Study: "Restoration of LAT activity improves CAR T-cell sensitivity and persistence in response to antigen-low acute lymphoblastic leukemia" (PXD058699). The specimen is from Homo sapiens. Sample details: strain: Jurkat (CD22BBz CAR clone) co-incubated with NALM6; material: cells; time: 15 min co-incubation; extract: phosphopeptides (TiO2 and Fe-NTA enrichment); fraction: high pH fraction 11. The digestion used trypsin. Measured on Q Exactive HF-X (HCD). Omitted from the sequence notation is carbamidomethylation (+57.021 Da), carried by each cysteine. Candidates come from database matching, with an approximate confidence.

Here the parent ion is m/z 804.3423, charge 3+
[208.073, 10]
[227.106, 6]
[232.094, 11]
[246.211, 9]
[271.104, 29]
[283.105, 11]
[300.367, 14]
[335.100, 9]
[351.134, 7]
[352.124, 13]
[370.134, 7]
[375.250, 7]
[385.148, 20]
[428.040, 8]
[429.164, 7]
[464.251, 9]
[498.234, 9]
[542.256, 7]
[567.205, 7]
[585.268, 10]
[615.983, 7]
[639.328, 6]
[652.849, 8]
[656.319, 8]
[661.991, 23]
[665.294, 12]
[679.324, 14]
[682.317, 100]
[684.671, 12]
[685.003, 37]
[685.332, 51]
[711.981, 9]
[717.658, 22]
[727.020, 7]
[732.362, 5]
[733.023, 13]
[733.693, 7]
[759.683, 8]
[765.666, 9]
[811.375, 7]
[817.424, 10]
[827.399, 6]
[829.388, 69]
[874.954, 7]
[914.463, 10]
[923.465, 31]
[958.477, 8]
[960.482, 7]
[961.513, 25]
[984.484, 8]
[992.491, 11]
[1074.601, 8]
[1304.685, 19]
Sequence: SGSS[Phospho]S[Phospho]PDSEITELK[Label:2H(4)]FPSINHD (moderate); alternatively SGS[Phospho]SS[Phospho]PDSEITELK[Label:2H(4)]FPSINHD (very weak); alternatively S[Phospho]GSSS[Phospho]PDSEITELK[Label:2H(4)]FPSINHD (very weak)
Protein match: CTP synthase 1 (CTPS1, P17812); Protein positions: 571-591; Neutral mass: 2410.005 Da
Fragment matches (top candidate):
[208.073, 10] none
[227.106, 6] none
[232.094, 11] b3+
[246.211, 9] int. LK[Label:2H(4)]
[271.104, 29] y2+
[283.105, 11] none
[300.367, 14] none
[335.100, 9] none
[351.134, 7] none
[352.124, 13] none
[370.134, 7] none
[375.250, 7] none
[385.148, 20] y3+
[428.040, 8] none
[429.164, 7] int. PDSE
[464.251, 9] none
[498.234, 9] y4+
[542.256, 7] none
[567.205, 7] none
[585.268, 10] y5+
[615.983, 7] none
[639.328, 6] none
[652.849, 8] y11++
[656.319, 8] none
[661.991, 23] none
[665.294, 12] y6-NH3+
[679.324, 14] none
[682.317, 100] y6+
[684.671, 12] none
[685.003, 37] none
[685.332, 51] none
[711.981, 9] none
[717.658, 22] none
[727.020, 7] none
[732.362, 5] none
[733.023, 13] none
[733.693, 7] none
[759.683, 8] none
[765.666, 9] none
[811.375, 7] y7-H2O+
[817.424, 10] y14++
[827.399, 6] none
[829.388, 69] y7+
[874.954, 7] none
[914.463, 10] y16-H2O++
[923.465, 31] y16++
[958.477, 8] none
[960.482, 7] none
[961.513, 25] y8+
[984.484, 8] none
[992.491, 11] none
[1074.601, 8] y9+
[1304.685, 19] y11+